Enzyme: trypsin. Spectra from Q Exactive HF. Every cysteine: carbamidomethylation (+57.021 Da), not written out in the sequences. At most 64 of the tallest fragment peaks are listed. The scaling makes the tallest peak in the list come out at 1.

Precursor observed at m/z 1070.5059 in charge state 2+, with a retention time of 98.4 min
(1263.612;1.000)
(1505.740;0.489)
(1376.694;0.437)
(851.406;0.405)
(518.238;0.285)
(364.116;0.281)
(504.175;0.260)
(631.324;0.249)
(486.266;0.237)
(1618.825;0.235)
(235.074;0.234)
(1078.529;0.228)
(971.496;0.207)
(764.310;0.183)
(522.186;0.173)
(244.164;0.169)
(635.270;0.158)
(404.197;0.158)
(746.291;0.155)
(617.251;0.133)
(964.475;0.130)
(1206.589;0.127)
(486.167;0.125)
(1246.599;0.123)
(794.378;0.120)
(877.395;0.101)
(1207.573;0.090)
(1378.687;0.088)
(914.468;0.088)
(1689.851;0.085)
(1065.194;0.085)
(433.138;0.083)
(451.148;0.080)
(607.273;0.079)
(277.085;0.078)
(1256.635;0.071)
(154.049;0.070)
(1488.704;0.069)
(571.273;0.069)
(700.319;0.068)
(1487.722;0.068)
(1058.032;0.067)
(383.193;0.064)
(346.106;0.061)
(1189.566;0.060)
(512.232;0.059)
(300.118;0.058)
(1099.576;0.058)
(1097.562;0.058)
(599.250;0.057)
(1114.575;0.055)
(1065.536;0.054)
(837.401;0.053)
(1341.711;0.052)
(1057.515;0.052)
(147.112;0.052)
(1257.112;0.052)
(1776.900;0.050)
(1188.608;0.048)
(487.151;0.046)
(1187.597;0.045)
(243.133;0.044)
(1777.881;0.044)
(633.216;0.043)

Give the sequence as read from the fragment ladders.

The precursor, m/z 1070.5059 with charge state 2+, has neutral mass 2138.997 Da.

The y ladder begins at 19.018 (water plus a proton) and is read from the C-terminus:
y1 147.112: +128.094 = K
y2 244.164: +97.052 = P
y3 404.197: +160.033 = C(+57.02)
y4 518.238: +114.041 = N
y5 631.324: +113.086 = L/I
y6 794.378: +163.054 = Y
y7 851.406: +57.028 = G
y8 964.475: +113.069 = L/I
y9 1078.529: +114.054 = N
y10 1206.589: +128.060 = Q
y11 1263.612: +57.023 = G
y12 1376.694: +113.082 = L/I
y13 1505.740: +129.046 = E
y14 1618.825: +113.085 = L/I
y15 1689.851: +71.026 = A
y16 1776.900: +87.049 = S
Gap between the last y ion and the whole peptide (MH+): 363.10 = an open gap

b ladder (N-terminus first), start = proton (1.007):
b2 235.074: +234.067 = possibly M(+15.99) + S
b3 364.116: +129.042 = E
b4 451.148: +87.032 = S
b5 522.186: +71.038 = A
b6 635.270: +113.084 = L/I
b7 764.310: +129.040 = E
b8 877.395: +113.085 = L/I

Reading, N- to C-terminus: <234.067>ESALELGQNLGYLNCPK (unresolved stretches are given as masses). Leu and Ile weigh the same, so both are written L.

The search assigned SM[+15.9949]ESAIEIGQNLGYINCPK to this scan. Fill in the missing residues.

- SM[+15.9949]: calculated 234.067, observed 234.067
Calculated mass 2138.998 Da; observed 2138.997 Da.

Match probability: 99%
Assignments: y1+ 147.11, y2+ 244.16, y3+ 404.20, y4+ 518.24, y5+ 631.32, y6+ 794.38, y7+ 851.41, y8+ 964.48, y9+ 1078.53, y10+ 1206.59, y11+ 1263.61, y12+ 1376.69, y13+ 1505.74, y14+ 1618.83, y15+ 1689.85, y16+ 1776.90, b2+ 235.07, b3+ 364.12, b4+ 451.15, b5+ 522.19, b6+ 635.27, b7+ 764.31, b8+ 877.40, y10-NH3+ 1189.57, y11-NH3+ 1246.60, y13-H2O+ 1487.72, y13-NH3+ 1488.70, b3-CH4SO+ 300.12, b3-H2O+ 346.11, b4-H2O+ 433.14, b5-H2O+ 504.18, b6-CH4SO+ 571.27, b6-H2O+ 617.25, b7-H2O+ 746.29, a6+ 607.27, internal M[+15.9949]E 277.09
Probably mixed in: ELAESGIHFIGTGVSGGEEGALKGPSIMPGGQK [z=3] - b2+ 243.13, y5+ 486.27, y9+ 914.47, y10+ 971.50, b10+ 1097.56